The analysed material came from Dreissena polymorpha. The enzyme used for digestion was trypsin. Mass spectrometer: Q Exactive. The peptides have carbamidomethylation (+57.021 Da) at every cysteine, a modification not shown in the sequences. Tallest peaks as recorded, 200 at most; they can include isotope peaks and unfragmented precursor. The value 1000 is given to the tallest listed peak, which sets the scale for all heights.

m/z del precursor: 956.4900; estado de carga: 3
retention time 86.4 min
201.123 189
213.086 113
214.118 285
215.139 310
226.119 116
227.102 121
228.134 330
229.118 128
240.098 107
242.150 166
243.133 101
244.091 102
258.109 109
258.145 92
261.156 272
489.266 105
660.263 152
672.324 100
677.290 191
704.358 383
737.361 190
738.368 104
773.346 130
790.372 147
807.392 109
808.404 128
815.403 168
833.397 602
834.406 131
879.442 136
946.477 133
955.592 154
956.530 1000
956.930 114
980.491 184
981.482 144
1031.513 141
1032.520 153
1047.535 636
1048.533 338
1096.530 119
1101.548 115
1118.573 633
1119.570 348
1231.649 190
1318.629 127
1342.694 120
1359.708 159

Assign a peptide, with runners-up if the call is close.
- NVADNYIQISSGFVQLATIENTDLNK - 0.99

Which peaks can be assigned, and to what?
1047.54 y9, 1118.57 y10, 833.40 y7, 704.36 y6, 1119.57 y10 M+1, 1048.53 y9 M+1, 228.13 int(VQ), 215.14 int(TI), 214.12 b2, 261.16 y2, 677.29 b6, 1231.65 y11, 201.12 int(IS), 242.15 int(IQ), 1359.71 y12, 1032.52 b9 M+1, 660.26 b6-NH3, 790.37 b7, 1031.51 b9, 946.48 y8, 834.41 y7 M+1, 773.35 b7-NH3, 229.12 int(DL), 1342.69 y12-NH3, 1101.55 y10-NH3, 489.27 y4, 244.09 int(EN), 243.13 int(IE)

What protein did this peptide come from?
Sorting nexin/Vps5-like C-terminal domain-containing protein (DPMN_098889, A0A9D4R6S2), residues 68 to 93.

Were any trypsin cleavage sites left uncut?
No.

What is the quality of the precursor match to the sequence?
The computed m/z is 956.4856; the error is therefore +4.6 ppm.

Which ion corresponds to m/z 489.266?
The m/z 489.266 peak is y4, meaning the last 4 residues (DLNK), charge 1+.